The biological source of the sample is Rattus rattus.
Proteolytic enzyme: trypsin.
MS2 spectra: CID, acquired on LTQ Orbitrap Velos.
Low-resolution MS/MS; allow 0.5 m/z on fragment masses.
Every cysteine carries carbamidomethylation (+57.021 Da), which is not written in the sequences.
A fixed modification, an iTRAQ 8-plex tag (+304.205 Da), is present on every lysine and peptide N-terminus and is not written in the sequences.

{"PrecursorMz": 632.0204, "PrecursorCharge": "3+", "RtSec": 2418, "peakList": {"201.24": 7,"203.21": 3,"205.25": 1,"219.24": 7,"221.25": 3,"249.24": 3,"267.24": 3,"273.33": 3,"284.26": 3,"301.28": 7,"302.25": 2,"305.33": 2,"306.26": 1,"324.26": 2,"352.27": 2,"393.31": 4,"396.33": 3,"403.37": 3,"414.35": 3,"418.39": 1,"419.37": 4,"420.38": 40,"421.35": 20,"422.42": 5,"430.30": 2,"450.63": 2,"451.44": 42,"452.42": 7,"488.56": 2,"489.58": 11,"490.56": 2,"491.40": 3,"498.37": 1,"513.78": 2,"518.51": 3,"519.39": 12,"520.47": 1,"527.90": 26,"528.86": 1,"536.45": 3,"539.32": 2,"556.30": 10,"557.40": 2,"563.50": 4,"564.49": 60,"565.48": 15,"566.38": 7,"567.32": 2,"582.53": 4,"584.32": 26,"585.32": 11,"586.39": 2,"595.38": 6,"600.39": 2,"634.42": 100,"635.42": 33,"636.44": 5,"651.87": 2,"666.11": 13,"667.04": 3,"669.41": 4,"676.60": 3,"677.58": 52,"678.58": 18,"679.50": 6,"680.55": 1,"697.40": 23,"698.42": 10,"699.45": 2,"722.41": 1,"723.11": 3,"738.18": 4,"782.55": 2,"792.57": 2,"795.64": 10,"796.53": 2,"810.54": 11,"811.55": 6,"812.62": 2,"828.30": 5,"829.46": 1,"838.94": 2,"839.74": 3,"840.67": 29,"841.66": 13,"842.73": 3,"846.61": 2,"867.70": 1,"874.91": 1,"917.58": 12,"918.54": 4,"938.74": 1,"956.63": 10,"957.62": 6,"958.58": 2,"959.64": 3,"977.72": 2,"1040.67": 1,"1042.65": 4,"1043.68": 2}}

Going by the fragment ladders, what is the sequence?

With a charge of 3+, the precursor at m/z 632.0204 amounts to 1893.039 Da as a neutral molecule.

y series from the C-terminal end, starting value H2O + H+ (19.018):
y1 451.44: +432.42 = K(+304.21)
y2 564.49: +113.05 = L/I
y3 677.58: +113.09 = L/I
y4 840.67: +163.09 = Y
y5 977.72: +137.05 = H
From the last y ion up to MH+: 916.33 = residues not identified by this step

We read the b series from the N-terminus, starting from a proton (1.007):
b1 420.38: +419.37 = D with the terminal +304.21
b2 519.39: +99.01 = V
b3 634.42: +115.03 = D
b? 917.58: +283.16 = possibly P + W

Sequence with mass gaps: DVD[283.16 Da]HYLLK. Any L could be I.

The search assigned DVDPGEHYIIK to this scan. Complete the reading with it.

283.16 Da is PGE, whose residues add up to 283.117.
Peptide mass: 1893.046 Da (calculated).

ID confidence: near certain, 99%
Annotated peaks:
- y(1), 451.44
- y(2), 564.49
- y(3), 677.58
- y(4), 840.67
- y(5), 977.72
- y(5) 2+, 489.58
- y(7) 2+, 582.53
- y(10) 2+, 738.18
- b(1), 420.38
- b(2), 519.39
- b(3), 634.42
- b(6), 917.58
- b(7) 2+, 527.90
- b(9) 2+, 666.11
- a(2), 491.40
- y(1) isotope, 452.42
- b(2) isotope, 520.47
- y(2) isotope, 565.48
- b(3) isotope, 635.42
- y(3) isotope, 678.58
- y(4) isotope, 841.66
- b(6) isotope, 918.54